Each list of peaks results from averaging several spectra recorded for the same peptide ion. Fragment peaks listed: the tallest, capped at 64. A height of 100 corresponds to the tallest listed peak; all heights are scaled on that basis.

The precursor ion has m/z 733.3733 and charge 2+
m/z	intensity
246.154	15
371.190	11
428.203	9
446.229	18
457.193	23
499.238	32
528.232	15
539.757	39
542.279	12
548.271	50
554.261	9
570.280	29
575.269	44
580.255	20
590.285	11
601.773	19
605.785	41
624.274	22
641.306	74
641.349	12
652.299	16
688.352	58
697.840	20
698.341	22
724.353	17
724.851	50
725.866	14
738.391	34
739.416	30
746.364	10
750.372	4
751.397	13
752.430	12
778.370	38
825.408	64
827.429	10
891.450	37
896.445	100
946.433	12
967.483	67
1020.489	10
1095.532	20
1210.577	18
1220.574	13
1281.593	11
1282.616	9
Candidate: ALADQAAHIEAEAR, 0.99
Molecular formula: C61H100N20O22
Residues the ladder does not order: A11-E12, A13-R14
Interpreted peaks: y8 at 896.45; b7 at 641.31; y9 at 967.48; y7 at 825.41; y6 at 688.35; precursor-NH3²⁺ at 724.85; y10²⁺ at 548.27; y5 at 575.27; y11²⁺ at 605.79; y10-NH3²⁺ at 539.76; b8 at 778.37; b9 at 891.45; b5 at 499.24; b6 at 570.28; y13²⁺ M+1 at 698.34; y10 at 1095.53; y13²⁺ at 697.84; b12-H2O²⁺ at 601.77; y11 at 1210.58; y4 at 446.23; precursor-H2O²⁺ at 724.35; y2 at 246.15; b12 at 1220.57; a6 at 542.28; y12 at 1281.59; b4 at 371.19; b10 at 1020.49; y12 M+1 at 1282.62; internal LADQ at 428.20; a8 at 750.37

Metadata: Sample source (organism): Zea mays. Ion dissociation was performed by CID.